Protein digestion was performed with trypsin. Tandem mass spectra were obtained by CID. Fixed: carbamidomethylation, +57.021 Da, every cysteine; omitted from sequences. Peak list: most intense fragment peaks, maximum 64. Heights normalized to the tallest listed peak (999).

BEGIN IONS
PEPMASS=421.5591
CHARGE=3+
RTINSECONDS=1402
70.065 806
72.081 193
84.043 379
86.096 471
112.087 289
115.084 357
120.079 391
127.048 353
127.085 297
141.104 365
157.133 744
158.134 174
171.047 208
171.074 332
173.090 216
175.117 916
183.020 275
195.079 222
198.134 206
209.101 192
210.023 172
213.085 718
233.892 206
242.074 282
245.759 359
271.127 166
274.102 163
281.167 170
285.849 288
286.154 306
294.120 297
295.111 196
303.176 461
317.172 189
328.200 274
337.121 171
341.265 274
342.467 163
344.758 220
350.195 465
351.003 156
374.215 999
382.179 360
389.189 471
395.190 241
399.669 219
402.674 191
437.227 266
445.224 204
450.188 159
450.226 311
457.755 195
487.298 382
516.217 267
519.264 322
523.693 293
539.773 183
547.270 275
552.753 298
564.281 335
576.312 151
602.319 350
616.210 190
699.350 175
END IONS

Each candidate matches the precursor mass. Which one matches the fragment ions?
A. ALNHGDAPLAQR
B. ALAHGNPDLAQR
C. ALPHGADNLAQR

B: ALAHGNPDLAQR. Count of matched b and y ions: 7 for A, 9 for B and 6 for C.

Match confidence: 99%
Interpreted peaks:
- 175.12: y1+
- 303.18: y2+
- 374.22: y3+
- 487.30: y4+
- 602.32: y5+
- 350.20: y6++
- 539.77: y10++
- 564.28: b6+
- 445.22: b9++
- 286.15: y2-NH3+
- 547.27: b6-NH3+
- 157.13: a2+
- 70.07: imm P
- 84.04: imm Q-NH3
- 86.10: imm L/I
- 112.09: imm R-NH3